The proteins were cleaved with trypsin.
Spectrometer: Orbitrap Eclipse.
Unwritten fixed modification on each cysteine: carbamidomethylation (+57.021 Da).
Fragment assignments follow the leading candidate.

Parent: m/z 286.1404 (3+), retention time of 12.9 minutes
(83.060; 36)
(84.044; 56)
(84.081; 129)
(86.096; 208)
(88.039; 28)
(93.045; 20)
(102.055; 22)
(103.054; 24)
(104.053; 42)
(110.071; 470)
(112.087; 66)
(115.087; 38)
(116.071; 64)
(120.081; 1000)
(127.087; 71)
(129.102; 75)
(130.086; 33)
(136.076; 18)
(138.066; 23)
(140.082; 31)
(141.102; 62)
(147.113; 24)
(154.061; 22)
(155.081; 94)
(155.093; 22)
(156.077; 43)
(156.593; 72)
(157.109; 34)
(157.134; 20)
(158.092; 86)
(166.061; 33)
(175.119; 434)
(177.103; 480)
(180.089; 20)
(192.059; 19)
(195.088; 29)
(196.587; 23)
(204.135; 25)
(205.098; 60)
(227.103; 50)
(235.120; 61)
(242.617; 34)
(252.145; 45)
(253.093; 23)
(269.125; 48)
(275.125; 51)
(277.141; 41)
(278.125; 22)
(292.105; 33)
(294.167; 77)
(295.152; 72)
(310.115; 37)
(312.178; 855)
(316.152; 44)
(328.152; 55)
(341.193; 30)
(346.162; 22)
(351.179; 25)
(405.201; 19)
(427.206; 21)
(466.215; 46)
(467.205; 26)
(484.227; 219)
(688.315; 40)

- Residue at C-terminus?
  Arginine (R).

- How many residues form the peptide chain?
  Its length is 8 residues.

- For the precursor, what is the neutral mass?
  855.399 Da, calculated as (m/z − 1.00728) × 3.

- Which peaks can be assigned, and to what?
  y1 +R = 175.119, y2 +H = 312.178, y2 2+ = 156.593, y3 +D = 427.206, y4 +G = 484.227, y4 2+ = 242.617, y5 2+ +F = 316.152, y6 +G = 688.315, y1-H2O = 157.109, y1-NH3 = 158.092, y2-H2O = 294.167, y2-NH3 = 295.152, y3-H2O 2+ = 205.098, y4-H2O = 466.215, y4-NH3 = 467.205, a2 = 141.102, PG-CO internal = 127.087, PG internal = 155.081, DH internal = 253.093, GDH internal = 310.115, imm D = 88.039, imm H = 110.071, imm R-NH3 = 112.087, imm F = 120.081

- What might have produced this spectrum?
  APGFGDHR
Confidence: 0.99
Lower-ranked matches: -

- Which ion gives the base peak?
  mz=120.081; ion=imm F; description=the immonium ion of phenylalanine

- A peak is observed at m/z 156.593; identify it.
  The signal at m/z 156.593 is annotated y2 2+: the last 2 residues (HR), charge 2+.

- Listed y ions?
  y1, y2, y3, y4, y5 and y6.